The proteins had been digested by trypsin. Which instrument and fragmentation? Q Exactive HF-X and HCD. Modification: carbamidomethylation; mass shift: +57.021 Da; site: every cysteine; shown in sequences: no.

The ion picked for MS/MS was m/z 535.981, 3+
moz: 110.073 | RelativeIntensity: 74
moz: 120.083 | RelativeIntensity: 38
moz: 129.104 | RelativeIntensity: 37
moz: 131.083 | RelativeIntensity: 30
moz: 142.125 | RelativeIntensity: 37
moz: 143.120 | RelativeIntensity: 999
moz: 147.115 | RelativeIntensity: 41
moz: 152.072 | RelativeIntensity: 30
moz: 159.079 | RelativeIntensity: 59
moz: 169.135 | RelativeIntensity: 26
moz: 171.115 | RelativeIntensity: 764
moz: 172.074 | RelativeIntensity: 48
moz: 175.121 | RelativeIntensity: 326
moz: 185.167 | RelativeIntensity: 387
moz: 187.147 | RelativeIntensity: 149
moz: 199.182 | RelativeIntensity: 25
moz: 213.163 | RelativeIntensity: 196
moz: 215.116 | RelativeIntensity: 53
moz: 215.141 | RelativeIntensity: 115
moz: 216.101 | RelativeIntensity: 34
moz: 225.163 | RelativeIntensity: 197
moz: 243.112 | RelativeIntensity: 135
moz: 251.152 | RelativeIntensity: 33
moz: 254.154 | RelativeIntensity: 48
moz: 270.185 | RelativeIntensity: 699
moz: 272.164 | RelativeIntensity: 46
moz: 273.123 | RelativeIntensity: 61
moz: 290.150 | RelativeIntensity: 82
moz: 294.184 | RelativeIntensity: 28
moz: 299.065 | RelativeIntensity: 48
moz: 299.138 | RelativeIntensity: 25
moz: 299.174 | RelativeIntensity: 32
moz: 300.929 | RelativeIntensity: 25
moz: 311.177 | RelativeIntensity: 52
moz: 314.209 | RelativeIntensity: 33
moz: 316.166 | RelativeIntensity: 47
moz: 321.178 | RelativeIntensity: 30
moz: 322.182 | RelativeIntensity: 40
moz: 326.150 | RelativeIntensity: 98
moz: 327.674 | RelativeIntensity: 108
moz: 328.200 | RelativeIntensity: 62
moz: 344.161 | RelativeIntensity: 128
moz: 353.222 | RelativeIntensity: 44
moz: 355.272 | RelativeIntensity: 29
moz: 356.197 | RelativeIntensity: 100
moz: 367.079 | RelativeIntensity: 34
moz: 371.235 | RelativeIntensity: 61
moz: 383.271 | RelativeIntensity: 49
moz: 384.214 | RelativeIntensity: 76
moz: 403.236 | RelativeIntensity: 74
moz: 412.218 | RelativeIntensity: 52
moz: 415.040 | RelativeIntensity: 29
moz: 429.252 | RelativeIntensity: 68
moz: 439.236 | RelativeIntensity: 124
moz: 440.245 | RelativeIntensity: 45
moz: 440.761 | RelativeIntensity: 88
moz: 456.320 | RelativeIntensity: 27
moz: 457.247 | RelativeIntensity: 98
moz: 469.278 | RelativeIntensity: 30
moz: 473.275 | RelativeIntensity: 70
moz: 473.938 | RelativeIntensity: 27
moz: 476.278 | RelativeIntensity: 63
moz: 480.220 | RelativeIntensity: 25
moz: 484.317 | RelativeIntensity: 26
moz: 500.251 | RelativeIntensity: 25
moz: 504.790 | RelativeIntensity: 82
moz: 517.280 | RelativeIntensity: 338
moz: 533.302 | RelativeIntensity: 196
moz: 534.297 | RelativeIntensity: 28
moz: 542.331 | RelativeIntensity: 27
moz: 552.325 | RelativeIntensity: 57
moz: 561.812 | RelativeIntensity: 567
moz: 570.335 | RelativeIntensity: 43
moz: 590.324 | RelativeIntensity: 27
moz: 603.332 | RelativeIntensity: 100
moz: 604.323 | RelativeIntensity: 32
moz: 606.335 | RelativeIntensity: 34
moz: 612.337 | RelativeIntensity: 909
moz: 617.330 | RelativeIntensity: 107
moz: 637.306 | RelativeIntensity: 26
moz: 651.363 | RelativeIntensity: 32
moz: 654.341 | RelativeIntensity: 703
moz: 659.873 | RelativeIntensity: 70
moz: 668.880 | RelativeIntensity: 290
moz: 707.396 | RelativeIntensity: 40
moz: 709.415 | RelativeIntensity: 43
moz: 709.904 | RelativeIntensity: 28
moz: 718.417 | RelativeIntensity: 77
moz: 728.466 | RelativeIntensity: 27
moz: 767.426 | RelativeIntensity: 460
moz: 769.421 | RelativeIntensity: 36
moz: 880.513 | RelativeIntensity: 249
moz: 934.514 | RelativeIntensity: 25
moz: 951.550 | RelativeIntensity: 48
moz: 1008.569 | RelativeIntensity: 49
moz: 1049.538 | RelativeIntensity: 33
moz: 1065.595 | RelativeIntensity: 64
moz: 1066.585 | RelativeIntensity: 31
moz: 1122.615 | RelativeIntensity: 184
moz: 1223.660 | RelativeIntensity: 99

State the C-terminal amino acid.
Residue: arginine (R).

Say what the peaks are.
175.121 y1, 290.150 y2, 403.236 y3, 517.280 y4, 654.341 y5, 327.674 y5++, 767.426 y6, 384.214 y6++, 880.513 y7, 440.761 y7++, 951.550 y8, 476.278 y8++, 1008.569 y9, 504.790 y9++, 1065.595 y10, 533.302 y10++, 1122.615 y11, 561.812 y11++, 1223.660 y12, 612.337 y12++, 668.880 y13++, 718.417 y14++, 171.115 b2, 270.185 b3, 383.271 b4, 484.317 b5, 273.123 y2-NH3, 500.251 y4-NH3, 603.332 y12-H2O++, 659.873 y13-H2O++, 709.415 y14-H2O++, 709.904 y14-NH3++, 143.120 a2, 131.083 internal TG-CO, 159.079 internal TG, 172.074 internal GGG, 185.167 internal IV-CO, 187.147 internal LT-CO, 213.163 internal IV, 215.141 internal LT, 216.101 internal TGG, 243.112 internal GGGA, 251.152 internal LH, 254.154 internal LTG-H2O, 272.164 internal LTG, 299.174 internal GGAL, 371.235 internal VLTG, 110.073 H immonium

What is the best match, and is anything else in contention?
- GIVLTGGGALLHNIDR | 99%

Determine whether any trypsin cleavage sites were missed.
None present.

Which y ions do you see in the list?
y1, y2, y3, y4, y5, y6, y7, y8, y9, y10, y11, y12, y13 and y14.

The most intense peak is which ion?
The ion at m/z 143.120 is a2, corresponding to the first 2 residues (GI), charge 1+, minus CO.